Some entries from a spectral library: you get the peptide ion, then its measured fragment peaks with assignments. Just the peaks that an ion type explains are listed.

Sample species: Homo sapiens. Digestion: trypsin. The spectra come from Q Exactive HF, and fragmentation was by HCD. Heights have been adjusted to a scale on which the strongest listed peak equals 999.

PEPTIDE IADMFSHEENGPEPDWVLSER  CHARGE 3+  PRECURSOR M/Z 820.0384
175.118 [180] "y1";
185.129 [95] "b2";
300.156 [126] "b3";
391.195 [154] "y3";
501.260 [205] "y8++";
504.280 [232] "y4";
603.349 [205] "y5";
789.429 [332] "y6";
904.456 [162] "y7";
1001.507 [999] "y8";
1130.545 [98] "y9";
1174.498 [101] "b10";
1231.504 [205] "b11";
1284.627 [93] "y11";
1457.596 [155] "b13"
Match probability: 0.99